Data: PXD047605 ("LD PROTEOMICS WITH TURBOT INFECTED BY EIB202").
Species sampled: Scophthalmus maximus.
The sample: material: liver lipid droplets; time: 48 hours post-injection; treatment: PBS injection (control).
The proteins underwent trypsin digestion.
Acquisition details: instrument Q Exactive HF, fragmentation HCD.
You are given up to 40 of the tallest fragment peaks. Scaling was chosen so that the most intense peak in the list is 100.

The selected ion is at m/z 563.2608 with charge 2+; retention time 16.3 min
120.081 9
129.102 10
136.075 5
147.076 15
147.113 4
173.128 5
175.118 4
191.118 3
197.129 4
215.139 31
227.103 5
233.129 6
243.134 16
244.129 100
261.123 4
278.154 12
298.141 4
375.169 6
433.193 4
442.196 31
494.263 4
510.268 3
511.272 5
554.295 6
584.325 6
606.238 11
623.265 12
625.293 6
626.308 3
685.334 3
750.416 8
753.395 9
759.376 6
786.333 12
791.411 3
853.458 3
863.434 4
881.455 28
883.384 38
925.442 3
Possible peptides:
#1 LEPYTEDMK - 0.99
PTMs: none
Calculated mass: 1124.5060 Da
Precursor error: +1.0 ppm
Share of listed intensity explained: 46%
Residues whose order the peaks leave open: L1-E2, T5-D7
Identified fragments: y7 at 883.384; a2 at 215.139; y7++ at 442.196; b2 at 243.134; y2 at 278.154; y6 at 786.333; y5 at 623.265; y5-NH3 at 606.238; y1-H2O at 129.102; internal-PY-CO at 233.129; y3-H2O at 375.169; internal-EP at 227.103; Imm-Y at 136.075; internal-PY at 261.123; y1 at 147.113; y7-H2O++ at 433.193